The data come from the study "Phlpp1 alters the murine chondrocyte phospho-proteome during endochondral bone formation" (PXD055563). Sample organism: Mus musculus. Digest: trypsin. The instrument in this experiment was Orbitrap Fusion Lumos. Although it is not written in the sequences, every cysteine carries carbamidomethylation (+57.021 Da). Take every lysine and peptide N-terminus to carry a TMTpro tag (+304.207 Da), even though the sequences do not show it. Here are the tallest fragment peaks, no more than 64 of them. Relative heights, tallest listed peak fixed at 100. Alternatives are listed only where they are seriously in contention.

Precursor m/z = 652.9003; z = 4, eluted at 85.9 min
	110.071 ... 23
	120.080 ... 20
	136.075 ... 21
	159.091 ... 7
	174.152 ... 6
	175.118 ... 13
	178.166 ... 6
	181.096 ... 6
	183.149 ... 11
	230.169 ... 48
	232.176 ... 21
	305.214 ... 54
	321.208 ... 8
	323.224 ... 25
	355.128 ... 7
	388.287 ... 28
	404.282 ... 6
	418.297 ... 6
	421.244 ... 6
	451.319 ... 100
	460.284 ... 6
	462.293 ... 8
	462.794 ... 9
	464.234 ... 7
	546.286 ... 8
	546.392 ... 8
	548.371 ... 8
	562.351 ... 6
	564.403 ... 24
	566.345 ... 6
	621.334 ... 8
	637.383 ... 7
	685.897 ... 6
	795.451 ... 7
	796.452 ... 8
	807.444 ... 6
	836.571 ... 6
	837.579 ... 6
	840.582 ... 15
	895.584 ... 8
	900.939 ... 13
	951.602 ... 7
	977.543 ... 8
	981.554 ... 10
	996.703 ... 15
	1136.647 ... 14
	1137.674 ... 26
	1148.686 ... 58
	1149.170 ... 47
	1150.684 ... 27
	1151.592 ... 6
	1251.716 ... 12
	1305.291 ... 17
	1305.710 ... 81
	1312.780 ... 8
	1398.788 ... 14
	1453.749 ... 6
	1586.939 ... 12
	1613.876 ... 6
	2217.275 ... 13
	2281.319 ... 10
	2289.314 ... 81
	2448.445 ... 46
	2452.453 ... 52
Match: GKEVDNFVDKLK (0.99)
Modified residues: only the fixed ones | Calculated monoisotopic mass: 2607.5742 Da | Mass error: -0.8 ppm | Share of listed intensity explained: 26% | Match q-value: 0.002 | Protein match: Coatomer subunit delta (Arcn1, Q5XJY5) | Residues: 232-243 | Precursor neutral mass: 2607.572 Da | Residues the ladder does not order: G1-E3, V8-D9
Assignments: 120.080 is imm. F | 305.214 is tag ion | 451.319 is y1 | 462.293 is b3^2 | 462.794 is b3^2 M+1 | 546.392 is y2-18 | 564.403 is y2 | 895.584 is a3 | 996.703 is y3 | 1137.674 is b5 | 1251.716 is b6 | 1398.788 is b7 | 1586.939 is y8